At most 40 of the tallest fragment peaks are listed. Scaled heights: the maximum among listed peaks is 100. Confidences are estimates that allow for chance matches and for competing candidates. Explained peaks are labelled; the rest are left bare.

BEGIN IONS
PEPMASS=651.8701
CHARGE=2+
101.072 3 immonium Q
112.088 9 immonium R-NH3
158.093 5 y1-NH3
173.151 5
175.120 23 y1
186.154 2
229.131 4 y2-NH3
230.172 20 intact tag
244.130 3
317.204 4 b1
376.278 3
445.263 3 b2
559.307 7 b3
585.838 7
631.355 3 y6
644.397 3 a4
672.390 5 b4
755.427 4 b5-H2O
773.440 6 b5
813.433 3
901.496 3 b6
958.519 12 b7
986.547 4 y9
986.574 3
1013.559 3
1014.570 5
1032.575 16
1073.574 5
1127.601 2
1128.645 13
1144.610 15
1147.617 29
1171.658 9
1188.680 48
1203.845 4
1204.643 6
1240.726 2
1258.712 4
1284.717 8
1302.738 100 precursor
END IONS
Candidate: [TMT6plex]-SQNITQGVAR
Certainty: 99%
Mods: a TMT 6/10/11-plex tag on the N-terminus
Mass error: +0.1 ppm
Explained intensity: 53%
Protein: Dihydroxy-acid dehydratase (ilvD, Q0K7F8)
Order not shown by the fragments: V8-A9

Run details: Sample species: Cupriavidus necator H16. Conditions of this sample: strain: H16; material: cells. Digestion: trypsin. Recorded on Q Exactive. Peaks come from MaxQuant's processed lists, in which most multiply charged fragments are given as 1+.